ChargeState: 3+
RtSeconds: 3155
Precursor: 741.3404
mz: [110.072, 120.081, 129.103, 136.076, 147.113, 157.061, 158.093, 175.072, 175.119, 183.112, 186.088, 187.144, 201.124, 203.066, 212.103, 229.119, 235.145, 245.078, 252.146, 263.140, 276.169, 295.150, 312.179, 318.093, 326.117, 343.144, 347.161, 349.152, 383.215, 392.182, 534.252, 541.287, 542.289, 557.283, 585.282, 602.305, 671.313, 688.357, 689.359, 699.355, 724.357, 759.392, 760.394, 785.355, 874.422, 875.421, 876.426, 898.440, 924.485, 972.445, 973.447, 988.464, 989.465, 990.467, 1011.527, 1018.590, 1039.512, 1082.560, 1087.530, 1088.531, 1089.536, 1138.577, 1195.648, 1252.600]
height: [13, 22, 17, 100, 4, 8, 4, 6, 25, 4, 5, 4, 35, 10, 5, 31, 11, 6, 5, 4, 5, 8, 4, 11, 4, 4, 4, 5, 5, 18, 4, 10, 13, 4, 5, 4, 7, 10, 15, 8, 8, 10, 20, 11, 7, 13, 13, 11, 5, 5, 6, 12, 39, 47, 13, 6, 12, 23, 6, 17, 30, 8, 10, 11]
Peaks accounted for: 110.072 (immonium H) | 136.076 (immonium Y) | 158.093 (y1-17) | 175.072 (a2) | 175.119 (y1) | 203.066 (b2) | 276.169 (y2) | 318.093 (b3) | 349.152 (int. ANY) | 534.252 (y4) | 671.313 (y5) | 785.355 (y6) | 898.440 (y7) | 1011.527 (y8) | 1082.560 (y9) | 1195.648 (y10)
Suggested sequence: SDDETMANYIALLNHEETR
Chance of being right: 0.99
Chemical formula: C92H144N26O36S | Calculated monoisotopic mass: 2220.9957 Da | Precursor mass error: +1.6 ppm | Explained intensity: 32% | Cleavages seen: 11 of 18 | Measured neutral mass: 2220.999 Da | Order taken from the database: S1-D2, E4-Y9

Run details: Digest: trypsin. Note that fragmentation was by HCD.